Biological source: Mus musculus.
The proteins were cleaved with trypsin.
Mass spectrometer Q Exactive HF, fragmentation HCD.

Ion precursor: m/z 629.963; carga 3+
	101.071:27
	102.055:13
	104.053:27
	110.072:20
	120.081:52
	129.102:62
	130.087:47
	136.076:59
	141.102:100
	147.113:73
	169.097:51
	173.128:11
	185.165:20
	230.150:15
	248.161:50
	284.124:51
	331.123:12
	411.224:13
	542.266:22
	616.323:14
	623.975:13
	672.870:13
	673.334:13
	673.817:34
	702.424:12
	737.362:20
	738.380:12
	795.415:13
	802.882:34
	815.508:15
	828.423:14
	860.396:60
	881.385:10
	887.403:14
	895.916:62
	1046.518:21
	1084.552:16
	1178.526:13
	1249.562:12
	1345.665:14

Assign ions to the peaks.
147.113 is y1 +K; 248.161 is y2 +T; 411.224 is y3 +Y; 542.266 is y4 +M; 1084.552 is y9; 1345.665 is y11 +NF; 673.334 is y11²⁺; 737.362 is y12²⁺ +Q; 802.882 is y13²⁺ +M; 860.396 is y14²⁺ +D; 895.916 is y15²⁺ +A; 169.097 is b2 +PA; 284.124 is b3 +D; 673.817 is b12²⁺; 129.102 is y1-H2O; 130.087 is y1-NH3; 230.150 is y2-H2O; 887.403 is y15-NH3²⁺; 141.102 is a2; 101.071 is imm. Q; 104.053 is imm. M; 120.081 is imm. F; 136.076 is imm. Y

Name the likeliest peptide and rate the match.
1. PADMQNFGLRTDMYTK (high)

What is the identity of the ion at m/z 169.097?
Assignment for m/z 169.097: b2, i.e. the first 2 residues (PA), charge 1+.

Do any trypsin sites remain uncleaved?
The number of missed sites is 1: after R10.

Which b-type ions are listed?
b2, b3 and b12.

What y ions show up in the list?
y1, y2, y3, y4, y9, y11, y12, y13, y14 and y15.